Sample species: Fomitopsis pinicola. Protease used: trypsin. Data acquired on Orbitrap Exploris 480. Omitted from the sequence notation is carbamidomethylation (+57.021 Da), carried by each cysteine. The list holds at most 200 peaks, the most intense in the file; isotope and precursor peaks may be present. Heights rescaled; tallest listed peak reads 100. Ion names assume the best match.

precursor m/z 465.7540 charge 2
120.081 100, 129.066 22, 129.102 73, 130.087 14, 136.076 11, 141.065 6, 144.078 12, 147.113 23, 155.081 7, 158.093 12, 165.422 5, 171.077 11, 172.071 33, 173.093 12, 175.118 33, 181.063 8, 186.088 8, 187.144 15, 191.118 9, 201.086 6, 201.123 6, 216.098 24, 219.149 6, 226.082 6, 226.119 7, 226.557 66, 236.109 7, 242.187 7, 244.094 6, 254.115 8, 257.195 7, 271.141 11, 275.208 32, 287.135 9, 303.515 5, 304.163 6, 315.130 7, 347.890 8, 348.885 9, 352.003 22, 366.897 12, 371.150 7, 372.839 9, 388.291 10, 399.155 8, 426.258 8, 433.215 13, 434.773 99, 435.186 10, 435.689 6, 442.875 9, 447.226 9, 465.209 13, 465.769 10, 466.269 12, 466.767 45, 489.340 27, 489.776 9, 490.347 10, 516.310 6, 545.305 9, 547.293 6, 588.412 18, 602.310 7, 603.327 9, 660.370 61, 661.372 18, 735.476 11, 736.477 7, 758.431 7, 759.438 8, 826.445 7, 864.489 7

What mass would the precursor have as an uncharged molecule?
It is 929.493 Da, since (m/z − 1.00728) × 2 gives that value.

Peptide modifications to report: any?
No, nothing to report.

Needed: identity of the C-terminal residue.
That is arginine (R).

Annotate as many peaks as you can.
| m/z | ion |
|---|---|
| 660.370 | y6+ |
| 172.071 | b2+ |
| 175.118 | y1+ |
| 661.372 | y6+ isotope |
| 158.093 | y1-NH3+ |
| 144.078 | a2+ |
| 271.141 | b3+ |
| 287.135 | y2-NH3+ |
| 254.115 | b3-NH3+ |
| 759.438 | y7+ |
| 516.310 | y4+ |
| 304.163 | y2+ |

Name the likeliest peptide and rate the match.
{"NGVGSLVER": "firm, 98%"}
Likely also present: TNAENEFVTIKK, 3+, precursor 465.25. Ions: y1+ 147.113, b2+ 216.098, y2+ 275.208, y3+ 388.291, y4+ 489.340, y5+ 588.412, y6+ 735.476